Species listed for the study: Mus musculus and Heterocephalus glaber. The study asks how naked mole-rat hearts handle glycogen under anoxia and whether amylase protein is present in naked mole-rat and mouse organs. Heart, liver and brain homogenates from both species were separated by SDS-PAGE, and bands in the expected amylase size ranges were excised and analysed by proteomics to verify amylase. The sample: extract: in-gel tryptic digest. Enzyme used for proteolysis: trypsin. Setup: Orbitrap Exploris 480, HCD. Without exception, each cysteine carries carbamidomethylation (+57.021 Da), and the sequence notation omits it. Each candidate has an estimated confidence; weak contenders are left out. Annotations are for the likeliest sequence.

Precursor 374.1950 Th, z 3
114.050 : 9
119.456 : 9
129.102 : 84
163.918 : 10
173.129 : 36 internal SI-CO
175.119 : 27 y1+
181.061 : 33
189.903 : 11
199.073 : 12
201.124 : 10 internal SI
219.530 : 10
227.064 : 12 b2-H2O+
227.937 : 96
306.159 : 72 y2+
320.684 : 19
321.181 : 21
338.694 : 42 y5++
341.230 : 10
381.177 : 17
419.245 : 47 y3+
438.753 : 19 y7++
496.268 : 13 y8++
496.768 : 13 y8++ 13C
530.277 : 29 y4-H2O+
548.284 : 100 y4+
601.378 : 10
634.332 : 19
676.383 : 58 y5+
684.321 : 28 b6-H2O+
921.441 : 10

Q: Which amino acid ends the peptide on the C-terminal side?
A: R, that is, arginine.

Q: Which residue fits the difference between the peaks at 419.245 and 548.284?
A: The difference is 129.039, which corresponds to glutamate (E), residue mass 129.043.

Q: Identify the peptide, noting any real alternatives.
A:
#1 EDSIKEIMR (99%)

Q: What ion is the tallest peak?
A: At m/z 548.284: y4+, corresponding to the last 4 residues (EIMR), charge 1+.

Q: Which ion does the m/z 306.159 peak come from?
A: The annotation at m/z 306.159 is y2+, which stands for the last 2 residues (MR), charge 1+.